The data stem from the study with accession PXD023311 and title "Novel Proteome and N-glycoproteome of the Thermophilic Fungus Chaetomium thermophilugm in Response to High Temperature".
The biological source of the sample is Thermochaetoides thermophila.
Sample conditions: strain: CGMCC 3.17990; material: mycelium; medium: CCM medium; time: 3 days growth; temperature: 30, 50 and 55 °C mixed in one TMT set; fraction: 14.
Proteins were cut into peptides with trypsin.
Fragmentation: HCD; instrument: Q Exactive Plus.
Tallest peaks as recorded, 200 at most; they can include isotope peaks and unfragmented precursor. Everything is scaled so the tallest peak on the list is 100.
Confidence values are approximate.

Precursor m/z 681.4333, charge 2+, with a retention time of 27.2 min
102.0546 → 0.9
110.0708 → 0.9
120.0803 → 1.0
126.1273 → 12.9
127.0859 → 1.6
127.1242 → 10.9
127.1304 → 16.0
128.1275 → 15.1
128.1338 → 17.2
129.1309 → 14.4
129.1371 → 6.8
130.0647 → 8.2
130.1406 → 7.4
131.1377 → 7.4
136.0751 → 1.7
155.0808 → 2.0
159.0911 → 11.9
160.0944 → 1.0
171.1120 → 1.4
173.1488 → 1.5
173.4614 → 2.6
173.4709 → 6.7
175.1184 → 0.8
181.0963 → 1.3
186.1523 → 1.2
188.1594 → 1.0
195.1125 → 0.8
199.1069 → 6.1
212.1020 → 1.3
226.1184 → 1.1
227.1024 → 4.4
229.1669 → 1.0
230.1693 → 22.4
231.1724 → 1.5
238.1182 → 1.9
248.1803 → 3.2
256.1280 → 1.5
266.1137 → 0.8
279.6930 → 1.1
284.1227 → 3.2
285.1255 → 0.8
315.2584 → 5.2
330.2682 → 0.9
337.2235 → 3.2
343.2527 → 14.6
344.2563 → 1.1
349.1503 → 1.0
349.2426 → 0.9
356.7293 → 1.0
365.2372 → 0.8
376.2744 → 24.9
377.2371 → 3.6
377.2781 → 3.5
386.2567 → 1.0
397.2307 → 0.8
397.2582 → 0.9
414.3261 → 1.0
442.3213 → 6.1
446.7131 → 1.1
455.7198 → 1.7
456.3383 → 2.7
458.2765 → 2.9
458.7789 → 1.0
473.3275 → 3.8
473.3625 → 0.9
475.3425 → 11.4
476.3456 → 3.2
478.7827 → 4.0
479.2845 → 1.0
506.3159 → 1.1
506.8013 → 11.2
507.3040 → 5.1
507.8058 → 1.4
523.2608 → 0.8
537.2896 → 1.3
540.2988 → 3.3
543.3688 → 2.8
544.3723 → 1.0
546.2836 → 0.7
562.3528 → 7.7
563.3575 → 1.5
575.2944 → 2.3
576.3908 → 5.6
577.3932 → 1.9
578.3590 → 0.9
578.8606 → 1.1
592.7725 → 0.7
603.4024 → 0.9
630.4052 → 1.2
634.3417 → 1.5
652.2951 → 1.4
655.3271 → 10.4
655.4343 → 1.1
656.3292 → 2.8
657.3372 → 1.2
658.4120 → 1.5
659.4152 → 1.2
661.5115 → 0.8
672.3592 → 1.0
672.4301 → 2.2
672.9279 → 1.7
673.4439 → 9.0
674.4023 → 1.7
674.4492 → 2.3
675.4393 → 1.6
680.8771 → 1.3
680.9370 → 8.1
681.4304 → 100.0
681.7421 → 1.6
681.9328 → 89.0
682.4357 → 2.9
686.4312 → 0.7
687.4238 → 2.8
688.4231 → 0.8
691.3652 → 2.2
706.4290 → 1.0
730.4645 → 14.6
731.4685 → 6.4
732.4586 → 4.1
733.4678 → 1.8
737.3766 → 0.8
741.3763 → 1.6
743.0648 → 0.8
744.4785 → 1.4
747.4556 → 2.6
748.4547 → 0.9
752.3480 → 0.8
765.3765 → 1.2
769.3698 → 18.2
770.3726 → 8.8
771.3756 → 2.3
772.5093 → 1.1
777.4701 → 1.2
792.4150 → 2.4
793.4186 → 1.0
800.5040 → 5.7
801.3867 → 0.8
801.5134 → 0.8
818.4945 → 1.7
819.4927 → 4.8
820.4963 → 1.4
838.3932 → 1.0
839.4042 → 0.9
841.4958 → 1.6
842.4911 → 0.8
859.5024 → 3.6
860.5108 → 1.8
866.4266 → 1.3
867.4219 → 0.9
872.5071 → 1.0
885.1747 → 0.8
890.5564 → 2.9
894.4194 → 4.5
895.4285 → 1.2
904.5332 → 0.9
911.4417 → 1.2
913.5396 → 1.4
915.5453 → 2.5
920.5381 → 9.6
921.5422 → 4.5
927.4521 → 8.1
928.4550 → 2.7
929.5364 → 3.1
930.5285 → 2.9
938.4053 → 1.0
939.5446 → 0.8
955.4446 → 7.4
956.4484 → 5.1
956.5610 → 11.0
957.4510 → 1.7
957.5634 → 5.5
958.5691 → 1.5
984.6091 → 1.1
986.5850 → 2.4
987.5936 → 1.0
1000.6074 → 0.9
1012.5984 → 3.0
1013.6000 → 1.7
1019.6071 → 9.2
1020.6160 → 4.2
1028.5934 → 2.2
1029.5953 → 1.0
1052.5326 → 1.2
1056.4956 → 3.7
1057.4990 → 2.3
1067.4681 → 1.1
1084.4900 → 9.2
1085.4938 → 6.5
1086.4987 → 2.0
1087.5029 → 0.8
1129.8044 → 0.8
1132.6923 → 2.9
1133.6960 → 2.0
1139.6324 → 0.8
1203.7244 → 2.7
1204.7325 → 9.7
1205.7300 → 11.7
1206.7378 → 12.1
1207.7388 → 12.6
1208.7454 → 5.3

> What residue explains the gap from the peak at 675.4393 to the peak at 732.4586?
The gap amounts to 57.0193; the matching residue is glycine (G) at residue mass 57.0215.

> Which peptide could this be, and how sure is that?
  (tmt)-LVTSGIWK(tmt): fairly confident

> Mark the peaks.
- y(1)+, 376.2744
- y(2)+, 562.3528
- y(3)+, 675.4393
- y(4)+, 732.4586
- y(5)+, 819.4927
- y(6)+, 920.5381
- y(7)+, 1019.6071
- b(1)+, 343.2527
- b(2)+, 442.3213
- b(3)+, 543.3688
- b(4)+, 630.4052
- b(5)+, 687.4238
- b(6)+, 800.5040
- b(7)+, 986.5850
- y(3)-NH3+, 658.4120
- a(1)+, 315.2584
- a(2)+, 414.3261
- a(6)+, 772.5093
- precursor-H2O++, 672.4301
- precursor++, 681.4304
- immonium W, 159.0911
- whole tag, 230.1693
- reporter ion, 126.1273
- reporter ion, 127.1242
- reporter ion, 127.1304
- reporter ion, 128.1275
- reporter ion, 128.1338
- reporter ion, 129.1309
- reporter ion, 129.1371
- reporter ion, 130.1406
- reporter ion, 131.1377
- immonium W 13C, 160.0944
- whole tag 13C, 231.1724
- b(1)+ 13C, 344.2563
- y(1)+ 13C, 377.2781
- b(3)+ 13C, 544.3723
- y(2)+ 13C, 563.3575
- y(3)-NH3+ 13C, 659.4152
- precursor-H2O++ 13C, 672.9279
- precursor++ 13C, 681.9328
- precursor++ 13C2, 682.4357
- b(5)+ 13C, 688.4231
- y(4)+ 13C, 733.4678
- b(6)+ 13C, 801.5134
- y(5)+ 13C, 820.4963
- y(6)+ 13C, 921.5422
- b(7)+ 13C, 987.5936
- y(7)+ 13C, 1020.6160
Probable second peptide in the scan: (tmt)-FYDNWEPEGPTVK(tmt)/3 at m/z 680.69, with y(2)+ 475.3425, b(2)+ 540.2988, y(3)+ 576.3908, b(3)+ 655.3271, y(4)+ 673.4439, y(5)+ 730.4645, b(4)+ 769.3698, y(6)+ 859.5024, b(5)+ 955.4446, y(7)+ 956.5610, b(6)+ 1084.4900